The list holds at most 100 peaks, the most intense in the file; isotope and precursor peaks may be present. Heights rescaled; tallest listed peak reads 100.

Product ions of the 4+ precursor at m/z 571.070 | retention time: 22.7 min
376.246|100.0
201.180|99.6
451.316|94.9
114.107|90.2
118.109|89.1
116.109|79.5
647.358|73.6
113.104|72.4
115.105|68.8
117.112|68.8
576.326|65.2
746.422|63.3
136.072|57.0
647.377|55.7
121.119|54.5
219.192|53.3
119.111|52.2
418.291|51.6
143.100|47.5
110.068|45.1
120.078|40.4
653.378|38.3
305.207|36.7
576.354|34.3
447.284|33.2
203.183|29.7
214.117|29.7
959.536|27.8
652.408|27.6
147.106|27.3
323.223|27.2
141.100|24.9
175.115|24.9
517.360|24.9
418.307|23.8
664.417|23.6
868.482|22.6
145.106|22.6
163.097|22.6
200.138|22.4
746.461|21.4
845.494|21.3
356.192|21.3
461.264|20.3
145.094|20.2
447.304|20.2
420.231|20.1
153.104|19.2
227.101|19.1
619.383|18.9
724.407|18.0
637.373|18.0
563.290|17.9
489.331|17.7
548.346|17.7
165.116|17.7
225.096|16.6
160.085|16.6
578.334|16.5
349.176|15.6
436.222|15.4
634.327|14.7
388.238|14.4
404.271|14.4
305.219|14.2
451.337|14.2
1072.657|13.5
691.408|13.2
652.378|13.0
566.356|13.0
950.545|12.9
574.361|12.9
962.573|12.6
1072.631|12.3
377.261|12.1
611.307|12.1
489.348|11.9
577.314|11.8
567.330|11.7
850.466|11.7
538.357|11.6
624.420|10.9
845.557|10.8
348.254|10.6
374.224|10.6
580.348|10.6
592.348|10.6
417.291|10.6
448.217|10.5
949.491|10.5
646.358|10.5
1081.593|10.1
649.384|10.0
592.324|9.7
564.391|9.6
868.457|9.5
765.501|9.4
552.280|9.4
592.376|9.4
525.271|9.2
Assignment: (+304.21)-AAEAVVNIQNVSQSDK(+304.21)
Est. probability: 0.99
Could also be: none found
Elemental formula: C83[13C]14H165N27[15N]2O33; Monoisotopic mass: 2280.2535 Da; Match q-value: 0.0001
Fragment annotation: 113.104 reporter ion; 114.107 reporter ion; 115.105 reporter ion; 116.109 reporter ion; 117.112 reporter ion; 118.109 reporter ion; 119.111 reporter ion; 121.119 reporter ion; 348.254 a1; 356.192 int(NIQ); 376.246 b1; 447.284 b2; 451.316 y1; 566.356 y2; 576.326 b3; 647.358 b4; 653.378 y3; 746.422 b5; 845.494 b6; 850.466 y5-H2O; 868.457 y5; 959.536 b7; 1072.631 b8; 1081.593 y7

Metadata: The specimen is from Arachis hypogaea. Conditions of this sample: run type: fraction series; material: shell; extract: high-pH reversed-phase peptide fraction; itraq channels: mixed treatment conditions. Cleavage enzyme: trypsin. The peptides were measured on TripleTOF 5600.